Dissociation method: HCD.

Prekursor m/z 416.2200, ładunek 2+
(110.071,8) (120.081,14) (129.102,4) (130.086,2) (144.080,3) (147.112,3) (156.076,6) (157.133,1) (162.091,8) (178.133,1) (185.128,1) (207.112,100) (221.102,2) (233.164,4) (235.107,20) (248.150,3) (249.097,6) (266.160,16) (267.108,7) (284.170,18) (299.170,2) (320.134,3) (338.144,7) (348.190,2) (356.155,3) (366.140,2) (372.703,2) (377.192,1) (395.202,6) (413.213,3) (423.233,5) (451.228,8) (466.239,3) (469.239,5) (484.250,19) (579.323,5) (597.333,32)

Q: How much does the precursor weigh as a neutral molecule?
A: By the relation M = (m/z − 1.00728) × 2, M is 830.425 Da.

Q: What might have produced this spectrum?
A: SFLAEHK
Estimated confidence: 0.99

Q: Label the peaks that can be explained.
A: 147.112 [y(1)], 284.170 [y(2)], 413.213 [y(3)], 484.250 [y(4)], 597.333 [y(5)], 299.170 [y(5)^2], 372.703 [y(6)^2], 235.107 [b(2)], 348.190 [b(3)], 129.102 [y(1)-H2O], 130.086 [y(1)-NH3], 266.160 [y(2)-H2O], 395.202 [y(3)-H2O], 466.239 [y(4)-H2O], 579.323 [y(5)-H2O], 207.112 [a(2)], 157.133 [int LA-CO], 185.128 [int LA], 249.097 [int EH-H2O], 267.108 [int EH], 320.134 [int AEH-H2O], 338.144 [int AEH], 451.228 [int LAEH], 110.071 [immonium H], 120.081 [immonium F]

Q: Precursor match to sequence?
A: We calculate m/z 416.2216, so the error is -3.9 ppm.

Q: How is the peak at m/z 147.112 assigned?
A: The peak at m/z 147.112 comes from y(1), that is, the last residue (K), charge 1+.

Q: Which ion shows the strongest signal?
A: Ion a(2) is the peak at m/z 207.112: the first 2 residues (SF), charge 1+, minus CO.

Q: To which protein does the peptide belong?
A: Peptidyl-prolyl cis-trans isomerase FKBP3 (FKBP3, Q00688), residues 36 to 42.